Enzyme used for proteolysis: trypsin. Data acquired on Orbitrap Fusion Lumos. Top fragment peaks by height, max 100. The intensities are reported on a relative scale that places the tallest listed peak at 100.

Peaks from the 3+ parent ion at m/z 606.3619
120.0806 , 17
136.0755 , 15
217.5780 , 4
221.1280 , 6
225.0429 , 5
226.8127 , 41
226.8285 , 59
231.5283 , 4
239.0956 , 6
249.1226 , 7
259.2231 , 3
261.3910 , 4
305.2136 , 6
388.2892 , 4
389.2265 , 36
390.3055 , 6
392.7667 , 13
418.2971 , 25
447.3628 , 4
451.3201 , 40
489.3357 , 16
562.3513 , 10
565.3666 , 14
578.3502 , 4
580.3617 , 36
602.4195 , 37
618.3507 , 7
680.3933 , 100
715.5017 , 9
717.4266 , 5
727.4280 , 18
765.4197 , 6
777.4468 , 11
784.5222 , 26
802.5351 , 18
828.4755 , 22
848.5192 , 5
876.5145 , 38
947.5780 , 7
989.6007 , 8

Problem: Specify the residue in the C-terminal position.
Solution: It is lysine (K).

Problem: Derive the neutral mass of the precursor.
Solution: M = (m/z − 1.00728) × 3 = 1816.064 Da.

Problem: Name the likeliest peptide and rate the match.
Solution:
  [TMTpro]-LFDPVLTFEK[TMTpro] 0.99

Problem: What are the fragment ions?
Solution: 120.0806 = imm F, 221.1280 = internal-TF-CO, 249.1226 = internal-TF, 305.2136 = cleaved tag, 390.3055 = a1+, 418.2971 = b1+, 451.3201 = y1+, 562.3513 = y2-H2O+, 565.3666 = b2+, 580.3617 = y2+, 618.3507 = y8-NH3++, 680.3933 = b3+, 727.4280 = y3+, 777.4468 = b4+, 828.4755 = y4+, 848.5192 = a5+, 876.5145 = b5+, 989.6007 = b6+